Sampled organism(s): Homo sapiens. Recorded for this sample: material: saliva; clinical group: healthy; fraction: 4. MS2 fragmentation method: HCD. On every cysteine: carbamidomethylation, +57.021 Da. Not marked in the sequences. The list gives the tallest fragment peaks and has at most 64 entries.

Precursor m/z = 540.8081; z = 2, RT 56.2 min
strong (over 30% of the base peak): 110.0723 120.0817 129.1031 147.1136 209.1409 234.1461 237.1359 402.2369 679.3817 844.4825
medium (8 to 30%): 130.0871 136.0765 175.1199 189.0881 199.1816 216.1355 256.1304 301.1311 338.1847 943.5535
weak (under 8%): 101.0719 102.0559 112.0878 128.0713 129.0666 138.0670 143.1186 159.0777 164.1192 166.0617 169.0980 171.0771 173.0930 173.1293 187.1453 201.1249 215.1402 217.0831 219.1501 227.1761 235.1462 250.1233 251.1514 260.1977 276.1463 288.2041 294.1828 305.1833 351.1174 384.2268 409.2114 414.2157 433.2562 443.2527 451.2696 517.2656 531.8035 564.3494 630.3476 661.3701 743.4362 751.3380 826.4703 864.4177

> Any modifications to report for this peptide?
No modifications to list.

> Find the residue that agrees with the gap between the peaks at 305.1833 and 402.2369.
For a gap of 97.0536, the match is proline (P), with residue mass 97.0528.

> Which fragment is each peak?
110.0723 = H immonium; 129.1031 = y(1)-H2O; 130.0871 = y(1)-NH3; 147.1136 = y(1); 159.0777 = int(AS); 169.0980 = int(PA); 173.1293 = int(VT-CO); 187.1453 = int(TL-CO); 199.1816 = int(LL-CO); 201.1249 = int(VT); 209.1409 = a(2); 215.1402 = int(TL); 216.1355 = y(2)-H2O; 227.1761 = int(LL); 234.1461 = y(2); 237.1359 = b(2); 256.1304 = int(PAS); 305.1833 = y(3); 338.1847 = b(3); 384.2268 = y(4)-H2O; 402.2369 = y(4); 433.2562 = b(4)-H2O; 443.2527 = int(TLLD); 451.2696 = b(4); 517.2656 = y(5); 531.8035 = precursor-H2O^2; 564.3494 = b(5); 630.3476 = y(6); 661.3701 = b(6)-H2O; 679.3817 = b(6); 743.4362 = y(7); 826.4703 = y(8)-H2O; 844.4825 = y(8); 943.5535 = y(9)

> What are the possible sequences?
1. HVTLLDPASK | 99%

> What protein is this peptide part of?
Epidermal growth factor receptor kinase substrate 8-like protein 1 (EPS8L1, Q8TE68), residues 84 to 93.

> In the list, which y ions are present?
y1, y2, y3, y4, y5, y6, y7, y8 and y9.

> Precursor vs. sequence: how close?
Since the calculated m/z is 540.8060, the error works out to +3.8 ppm.

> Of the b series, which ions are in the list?
b2, b3, b4, b5 and b6.